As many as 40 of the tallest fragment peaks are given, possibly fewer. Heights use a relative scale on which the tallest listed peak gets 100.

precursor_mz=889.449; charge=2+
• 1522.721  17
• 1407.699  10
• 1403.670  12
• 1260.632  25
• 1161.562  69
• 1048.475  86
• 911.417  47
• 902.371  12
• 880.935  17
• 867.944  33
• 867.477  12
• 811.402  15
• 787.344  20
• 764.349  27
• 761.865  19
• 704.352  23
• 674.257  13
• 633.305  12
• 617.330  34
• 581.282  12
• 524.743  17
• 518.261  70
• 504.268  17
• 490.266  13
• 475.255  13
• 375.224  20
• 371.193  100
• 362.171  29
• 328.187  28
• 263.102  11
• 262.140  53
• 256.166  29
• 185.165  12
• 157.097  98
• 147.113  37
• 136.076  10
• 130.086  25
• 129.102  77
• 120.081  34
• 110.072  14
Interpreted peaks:
y1 +K 147.113
y2 +D 262.140
y3 +I 375.224
y4 +E 504.268
y5 +E 633.305
y6 +M 764.349
y7 +F 911.417
y8 +H 1048.475
y8^2 524.743
y9 +I 1161.562
y9^2 581.282
y10 +V 1260.632
y11 +F 1407.699
y11^2 704.352
y12 +D 1522.721
y12^2 761.865
y13^2 +V 811.402
b1 +[Carbamyl]-L 157.097
b2 +V 256.166
b3 +D 371.193
b4 +F 518.261
b5 +V 617.330
b7 +IH 867.477
b11 1403.670
y1-NH3 130.086
a1 129.102
a4 490.266
parent-NH3^2 880.935
internal DF 263.102
internal VDF 362.171
internal DFVI 475.255
imm H 110.072
imm F 120.081
Best match: [Carbamyl]-LVDFVIHFMEEIDK
Confidence in the match: 99%
Other contenders: none
PTMs: carbamylation on the N-terminus
Formula: C82H124N18O24S
Calculated mass: 1776.8757 Da
Explained intensity: 89%
Neutral mass: 1776.883 Da
Order not fixed by the main ion series: none

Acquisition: Biological source: Homo sapiens. Conditions of this sample: material: cell line; strain: KURAMOCHI. Digestion: trypsin. The data were collected using HCD fragmentation.